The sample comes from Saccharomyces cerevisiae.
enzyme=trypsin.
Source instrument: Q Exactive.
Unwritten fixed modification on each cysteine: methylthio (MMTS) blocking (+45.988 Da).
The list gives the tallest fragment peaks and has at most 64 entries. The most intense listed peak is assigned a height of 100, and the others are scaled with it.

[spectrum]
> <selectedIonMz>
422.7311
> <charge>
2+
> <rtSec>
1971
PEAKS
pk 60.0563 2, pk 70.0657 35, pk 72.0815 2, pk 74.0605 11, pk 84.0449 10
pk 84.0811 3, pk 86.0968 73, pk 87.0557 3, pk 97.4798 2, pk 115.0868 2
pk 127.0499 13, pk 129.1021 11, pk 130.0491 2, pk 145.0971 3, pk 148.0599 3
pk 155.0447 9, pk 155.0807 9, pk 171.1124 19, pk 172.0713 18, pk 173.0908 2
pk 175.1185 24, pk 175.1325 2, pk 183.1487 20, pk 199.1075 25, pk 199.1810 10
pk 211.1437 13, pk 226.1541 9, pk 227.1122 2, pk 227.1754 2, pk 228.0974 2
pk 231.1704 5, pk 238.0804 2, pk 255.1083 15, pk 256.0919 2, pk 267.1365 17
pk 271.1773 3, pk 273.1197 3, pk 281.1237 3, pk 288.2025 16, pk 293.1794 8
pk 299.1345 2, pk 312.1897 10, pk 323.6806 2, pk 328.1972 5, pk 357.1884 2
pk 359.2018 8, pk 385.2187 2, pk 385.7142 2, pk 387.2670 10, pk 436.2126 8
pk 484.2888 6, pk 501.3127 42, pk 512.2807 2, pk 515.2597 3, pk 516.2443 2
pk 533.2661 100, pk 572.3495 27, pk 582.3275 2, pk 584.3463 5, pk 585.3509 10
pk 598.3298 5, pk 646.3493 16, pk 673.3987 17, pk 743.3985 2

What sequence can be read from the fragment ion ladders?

The neutral mass is 843.448 Da for the 2+ precursor at m/z 422.7311.

Start at 19.018 (water plus a proton) and follow the y series from the C-terminus:
y1 175.1185: +156.1007 = R
y? 436.2126: +261.0941 = a gap that could be F + N, or M(+15.99) + N
y? 533.2661: +97.0535 = P
y? 646.3493: +113.0832 = L/I
y? 743.3985: +97.0492 = P
Interval from the last y ion to the full peptide (MH+): 101.06 = T

Start at 1.007 (a proton) and follow the b series from the N-terminus:
b2 199.1075: +198.1002 = a gap that could be P + T
b3 312.1897: +113.0822 = L/I

The steps fix TPLP<gap 261.0941>R, where a mass stands for residues that they leave open. Each L may be isoleucine.

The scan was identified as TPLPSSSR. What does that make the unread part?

- SSS: calculated 261.096, observed 261.0941
Its calculated mass is 843.445 Da, and the precursor gives 843.448.

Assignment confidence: near certain, 99%
What each peak is:
ion	m/z
P immonium	70.0657
a1	74.0605
L/I immonium	86.0968
a2	171.1124
y1	175.1185
int PL-CO	183.1487
b2	199.1075
int PL	211.1437
y5^2+	267.1365
b3	312.1897
y6^2+	323.6806
y4	436.2126
y5-H2O	515.2597
y5-NH3	516.2443
y5	533.2661
y6	646.3493
y7	743.3985